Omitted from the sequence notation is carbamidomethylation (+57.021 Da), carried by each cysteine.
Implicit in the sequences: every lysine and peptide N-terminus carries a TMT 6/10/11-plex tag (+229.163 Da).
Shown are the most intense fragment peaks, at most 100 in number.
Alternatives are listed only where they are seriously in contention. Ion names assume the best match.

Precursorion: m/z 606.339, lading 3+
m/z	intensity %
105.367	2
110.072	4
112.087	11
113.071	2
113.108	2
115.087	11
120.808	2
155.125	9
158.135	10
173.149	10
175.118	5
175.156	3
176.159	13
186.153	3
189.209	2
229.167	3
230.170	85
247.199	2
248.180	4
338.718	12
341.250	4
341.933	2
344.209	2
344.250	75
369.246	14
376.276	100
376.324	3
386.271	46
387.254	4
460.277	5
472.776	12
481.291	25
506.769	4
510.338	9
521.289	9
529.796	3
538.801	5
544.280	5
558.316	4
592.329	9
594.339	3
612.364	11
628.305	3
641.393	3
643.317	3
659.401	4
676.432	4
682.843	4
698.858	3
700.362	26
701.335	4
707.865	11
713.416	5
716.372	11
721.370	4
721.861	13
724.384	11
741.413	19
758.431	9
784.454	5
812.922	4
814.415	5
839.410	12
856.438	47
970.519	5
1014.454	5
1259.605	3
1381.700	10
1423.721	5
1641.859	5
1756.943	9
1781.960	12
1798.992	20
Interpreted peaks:
- 112.087: imm R-NH3
- 230.170: tag ion
- 338.718: y4^2
- 376.276: y1
- 386.271: b1
- 472.776: y6-NH3^2
- 481.291: y6^2
- 506.769: b6^2
- 529.796: y7-H2O^2
- 538.801: y7^2
- 612.364: b3
- 643.317: b9^2
- 659.401: y4-NH3
- 676.432: y4
- 707.865: y10-NH3^2
- 713.416: a4
- 716.372: y10^2
- 721.370: b10^2
- 724.384: b4-NH3
- 741.413: b4
- 839.410: b5-NH3
- 856.438: b5
- 1423.721: b10-H2O
Peptide candidates:
* RPEEDRESGRK [0.99]
Modifications: only the fixed ones
Calculated monoisotopic mass: 1815.9957 Da
Matched intensity: 54%
Backbone bonds with an ion: 8 of 10
Protein: Serine/threonine-protein kinase MARK2 (MARK2, Q7KZI7)
Location: 436-446
Organism: Homo sapiens
Order taken from the database: P2-E3, S8-G9

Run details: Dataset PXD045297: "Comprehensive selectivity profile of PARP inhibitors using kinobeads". Organism of origin: Homo sapiens. Conditions of this sample: material: lysate mix of HEK293, K-562, HepG2 cells and placenta; method: kinobeads pull-down, TMT labelled. Digested with trypsin.